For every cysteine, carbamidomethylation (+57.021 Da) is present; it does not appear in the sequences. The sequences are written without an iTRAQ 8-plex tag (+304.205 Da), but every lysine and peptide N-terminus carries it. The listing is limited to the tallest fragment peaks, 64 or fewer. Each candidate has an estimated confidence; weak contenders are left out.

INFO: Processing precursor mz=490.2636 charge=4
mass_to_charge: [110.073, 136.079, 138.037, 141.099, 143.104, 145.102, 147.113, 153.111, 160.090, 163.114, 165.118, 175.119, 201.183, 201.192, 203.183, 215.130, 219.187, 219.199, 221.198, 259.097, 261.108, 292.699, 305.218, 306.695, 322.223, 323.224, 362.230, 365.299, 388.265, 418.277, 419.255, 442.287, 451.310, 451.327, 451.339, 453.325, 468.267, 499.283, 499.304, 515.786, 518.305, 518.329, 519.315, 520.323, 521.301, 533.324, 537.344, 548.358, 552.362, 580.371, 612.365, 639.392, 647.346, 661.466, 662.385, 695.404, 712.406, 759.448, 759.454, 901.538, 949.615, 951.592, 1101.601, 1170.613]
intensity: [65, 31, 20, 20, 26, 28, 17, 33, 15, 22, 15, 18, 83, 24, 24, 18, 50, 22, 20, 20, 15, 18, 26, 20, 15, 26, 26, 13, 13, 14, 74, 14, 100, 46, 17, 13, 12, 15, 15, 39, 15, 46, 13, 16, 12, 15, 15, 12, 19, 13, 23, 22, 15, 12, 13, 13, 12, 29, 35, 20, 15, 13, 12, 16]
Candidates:
- HGIFVGDASMSTK, 99%
Modified residues: only the fixed ones
Calculated monoisotopic mass: 1957.0553 Da
Precursor error: -15.3 ppm
Explained intensity: 23%
Cleavages seen: 7 of 12
Order taken from the database: H1-I3, V5-D7, S9-M10
Fragment matches:
451.310  y1
552.362  y2
639.392  y3
612.365  b3
306.695  b3++
759.448  b4
515.786  b7++
1101.601  b8
1170.613  b9-H2O
110.073  Imm-H

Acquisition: Biological source: Arachis hypogaea. Conditions of this sample: run type: fraction series; material: shell; extract: high-pH reversed-phase peptide fraction; itraq channels: mixed treatment conditions. Enzyme: trypsin. Data acquired on TripleTOF 5600.